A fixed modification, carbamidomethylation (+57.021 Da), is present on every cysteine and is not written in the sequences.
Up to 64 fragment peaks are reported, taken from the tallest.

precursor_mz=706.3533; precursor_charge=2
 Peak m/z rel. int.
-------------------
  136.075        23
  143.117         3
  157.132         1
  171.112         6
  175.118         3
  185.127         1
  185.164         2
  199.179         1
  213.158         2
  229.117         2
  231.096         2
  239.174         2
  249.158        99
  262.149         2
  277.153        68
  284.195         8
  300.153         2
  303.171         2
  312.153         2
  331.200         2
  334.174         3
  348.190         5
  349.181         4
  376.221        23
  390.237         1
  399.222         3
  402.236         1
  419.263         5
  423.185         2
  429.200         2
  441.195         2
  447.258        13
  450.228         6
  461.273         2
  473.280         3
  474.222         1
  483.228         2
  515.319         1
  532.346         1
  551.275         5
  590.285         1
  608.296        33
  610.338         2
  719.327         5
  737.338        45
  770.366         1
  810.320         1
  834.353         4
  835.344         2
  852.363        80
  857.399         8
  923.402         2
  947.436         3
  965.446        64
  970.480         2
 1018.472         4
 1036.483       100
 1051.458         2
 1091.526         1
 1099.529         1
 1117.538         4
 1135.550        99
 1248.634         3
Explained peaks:
ion	m/z
y1	175.118
y2	262.149
y3	349.181
y4	450.228
y5	551.275
y6	608.296
y7	737.338
y8	852.363
y9	965.446
y9++	483.228
y10	1036.483
y11	1135.550
y12	1248.634
b2	277.153
b3	376.221
b4	447.258
y6-H2O	590.285
y7-H2O	719.327
y8-H2O	834.353
y8-NH3	835.344
y9-H2O	947.436
y9-H2O++	474.222
y10-H2O	1018.472
y11-H2O	1117.538
a2	249.158
a4	419.263
internal VA-CO	143.117
internal AL-CO	157.132
internal VA	171.112
internal AL	185.127
internal IV-CO	185.164
internal IV	213.158
internal LD	229.117
internal IVA	284.195
internal ALD	300.153
internal VALD	399.222
imm(Y)	136.075
Likeliest peptide: YIVALDQ[+0.9840]GTTSSR
Est. probability: 0.99
Also possible: n/a
Formula: C60H98N16O23
Precursor error: -5.0 ppm
Matched intensity: 93%
Cleavages seen: 12 of 12
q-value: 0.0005

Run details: Protein digestion was performed with trypsin. The spectra come from Orbitrap Fusion Lumos, and fragmentation was by HCD.